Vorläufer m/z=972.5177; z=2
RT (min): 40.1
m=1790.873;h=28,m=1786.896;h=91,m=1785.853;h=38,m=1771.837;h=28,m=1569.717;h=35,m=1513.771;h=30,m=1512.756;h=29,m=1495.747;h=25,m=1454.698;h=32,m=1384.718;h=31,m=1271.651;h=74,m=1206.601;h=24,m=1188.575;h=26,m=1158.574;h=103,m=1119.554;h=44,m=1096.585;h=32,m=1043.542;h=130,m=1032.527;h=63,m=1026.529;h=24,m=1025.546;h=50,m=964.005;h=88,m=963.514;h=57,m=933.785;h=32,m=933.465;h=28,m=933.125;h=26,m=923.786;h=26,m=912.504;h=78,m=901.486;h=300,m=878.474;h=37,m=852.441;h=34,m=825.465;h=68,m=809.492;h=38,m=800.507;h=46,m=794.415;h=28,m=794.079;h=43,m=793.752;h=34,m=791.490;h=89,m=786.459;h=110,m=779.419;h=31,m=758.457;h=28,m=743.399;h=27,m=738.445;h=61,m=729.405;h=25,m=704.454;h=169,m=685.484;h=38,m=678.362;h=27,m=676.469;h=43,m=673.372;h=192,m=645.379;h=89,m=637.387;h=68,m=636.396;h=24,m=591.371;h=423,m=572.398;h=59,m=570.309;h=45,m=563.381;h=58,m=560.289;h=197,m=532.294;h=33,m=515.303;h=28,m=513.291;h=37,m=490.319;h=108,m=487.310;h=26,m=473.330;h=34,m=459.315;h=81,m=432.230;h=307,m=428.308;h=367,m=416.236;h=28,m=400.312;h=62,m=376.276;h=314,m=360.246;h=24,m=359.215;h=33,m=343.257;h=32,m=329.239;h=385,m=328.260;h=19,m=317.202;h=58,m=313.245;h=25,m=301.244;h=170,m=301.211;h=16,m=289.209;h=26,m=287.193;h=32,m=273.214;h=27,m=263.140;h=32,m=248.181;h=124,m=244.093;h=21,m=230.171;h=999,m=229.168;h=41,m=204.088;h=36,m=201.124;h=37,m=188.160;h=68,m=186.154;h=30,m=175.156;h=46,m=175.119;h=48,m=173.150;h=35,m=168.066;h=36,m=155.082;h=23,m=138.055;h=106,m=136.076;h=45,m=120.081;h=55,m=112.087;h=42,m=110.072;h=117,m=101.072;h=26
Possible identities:
#1 [+229.1629]-SDQLLDMSSTFNK[+229.1629] [0.90]
Molecular formula: C78[13C]8H140N18[15N]2O28S; Share of listed intensity explained: 48%; Backbone bonds with an ion: 12 of 12; Species: Homo sapiens; Neutral mass: 1943.021 Da
Peak annotations: Q immonium (101.072), F immonium (120.081), tag ion (230.171), a1 (289.209), b1 (317.202), y1 (376.276), b2 (432.230), y2 (490.319), a3 (532.294), b3 (560.289), y3 (637.387), a4 (645.379), b4 (673.372), y4 (738.445), a5 (758.457), b5 (786.459), y5 (825.465), b6 (901.486), y6 (912.504), parent-18^2 (963.514), parent-17^2 (964.005), y7-17 (1026.529), b7 (1032.527), y7 (1043.542), b8 (1119.554), y8 (1158.574), b9-18 (1188.575), b9 (1206.601), y9 (1271.651), y10 (1384.718), b11 (1454.698), y11-17 (1495.747)

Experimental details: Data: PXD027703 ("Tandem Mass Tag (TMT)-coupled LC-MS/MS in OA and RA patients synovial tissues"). The sample was sourced from Homo sapiens. Sample conditions: run type: fraction series; material: synovial tissue; mixed groups: rheumatoid arthritis pools and osteoarthritis pools; extract: high pH reversed-phase peptide fraction. Proteolysis: trypsin. Acquired on Q Exactive with HCD.